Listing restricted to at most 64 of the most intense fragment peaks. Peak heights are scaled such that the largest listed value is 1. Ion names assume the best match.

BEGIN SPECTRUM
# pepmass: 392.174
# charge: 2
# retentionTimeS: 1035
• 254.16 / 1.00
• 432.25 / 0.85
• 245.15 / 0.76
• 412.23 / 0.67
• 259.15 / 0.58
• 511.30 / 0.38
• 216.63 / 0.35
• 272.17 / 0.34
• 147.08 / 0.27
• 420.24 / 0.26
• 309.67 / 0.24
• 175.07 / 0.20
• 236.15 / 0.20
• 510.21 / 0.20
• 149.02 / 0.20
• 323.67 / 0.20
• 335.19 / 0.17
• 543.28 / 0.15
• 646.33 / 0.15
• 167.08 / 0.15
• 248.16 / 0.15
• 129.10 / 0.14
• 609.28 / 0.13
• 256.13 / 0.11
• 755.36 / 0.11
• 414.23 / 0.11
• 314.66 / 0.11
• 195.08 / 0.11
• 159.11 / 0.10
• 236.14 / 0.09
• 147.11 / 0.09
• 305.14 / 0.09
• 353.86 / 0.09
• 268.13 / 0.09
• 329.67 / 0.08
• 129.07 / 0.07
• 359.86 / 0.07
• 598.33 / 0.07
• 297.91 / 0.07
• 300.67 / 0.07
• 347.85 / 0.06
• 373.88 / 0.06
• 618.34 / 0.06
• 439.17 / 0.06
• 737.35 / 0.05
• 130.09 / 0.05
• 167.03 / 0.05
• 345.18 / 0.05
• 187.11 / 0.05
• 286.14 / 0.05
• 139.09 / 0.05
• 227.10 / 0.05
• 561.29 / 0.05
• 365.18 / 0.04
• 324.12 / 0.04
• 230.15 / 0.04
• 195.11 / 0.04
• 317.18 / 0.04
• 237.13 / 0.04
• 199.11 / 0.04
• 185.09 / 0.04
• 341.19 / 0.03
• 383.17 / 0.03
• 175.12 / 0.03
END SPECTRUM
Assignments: y1 +R at 175.12, y2 +P at 272.17, y3 +S[+79.9663] at 439.17, y4 +A at 510.21, y5 +V at 609.28, y5^2 at 305.14, b2 +SS at 175.07, b4 +VA at 345.18, y2-H2O at 254.16, y3-H3PO4 at 341.19, y4-H3PO4 at 412.23, y5-H3PO4 at 511.30, y6-H3PO4 at 598.33, b3-H2O at 256.13, a2 at 147.08, a4 at 317.18, p-H2O^2 at 383.17
Peptide: SSVAS[+79.9663]PR [99%]
Molecular formula: C28H51N10O14P
Matched intensity: 36%
Protein's organism: Homo sapiens
Precursor neutral mass: 782.333 Da
Order taken from the database: none

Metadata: The sample originates from Homo sapiens. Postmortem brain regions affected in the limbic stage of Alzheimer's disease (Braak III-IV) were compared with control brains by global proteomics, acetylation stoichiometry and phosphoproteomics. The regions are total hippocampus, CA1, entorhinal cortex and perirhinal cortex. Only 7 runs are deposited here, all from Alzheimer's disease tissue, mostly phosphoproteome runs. Experimental condition: material: brain tissue, entorhinal cortex; clinical group: Alzheimer's disease (Braak stage III-IV); extract: Fe(III)-IMAC phosphopeptide enrichment. The proteins had been digested by trypsin. Acquisition: HCD on Q Exactive HF.